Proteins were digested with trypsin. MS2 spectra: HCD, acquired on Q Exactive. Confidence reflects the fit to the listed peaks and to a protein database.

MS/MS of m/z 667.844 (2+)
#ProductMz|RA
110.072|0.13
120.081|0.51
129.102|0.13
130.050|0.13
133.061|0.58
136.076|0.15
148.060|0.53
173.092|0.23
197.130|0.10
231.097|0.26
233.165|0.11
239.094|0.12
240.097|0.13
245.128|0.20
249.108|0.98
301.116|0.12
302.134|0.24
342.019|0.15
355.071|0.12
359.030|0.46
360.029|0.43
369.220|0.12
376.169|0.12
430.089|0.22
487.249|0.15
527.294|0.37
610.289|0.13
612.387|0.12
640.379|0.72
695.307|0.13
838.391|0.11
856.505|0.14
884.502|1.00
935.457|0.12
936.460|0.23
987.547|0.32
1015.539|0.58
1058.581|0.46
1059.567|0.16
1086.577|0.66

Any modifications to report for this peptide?
None to report.

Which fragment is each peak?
{"148.06": "y(1)", "249.11": "y(2)", "695.31": "y(6)", "527.29": "b(4)", "640.38": "b(5)", "369.22": "b(6)(2+)", "884.50": "b(7)", "1015.54": "b(8)", "1086.58": "b(9)", "130.05": "y(1)-18", "231.10": "y(2)-18", "302.13": "y(3)-18", "612.39": "a(5)", "856.51": "a(7)", "987.55": "a(8)", "1058.58": "a(9)", "173.09": "int. AT", "245.13": "int. PF", "376.17": "int. PFM", "120.08": "immonium F"}

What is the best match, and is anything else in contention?
IRQELPFMATE [confident]

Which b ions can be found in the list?
b4, b5, b6, b7, b8 and b9.

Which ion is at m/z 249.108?
The peak at m/z 249.108 is assigned to y(2), which represents the last 2 residues (TE), charge 1+.

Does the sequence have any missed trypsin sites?
The count is 1, after R2.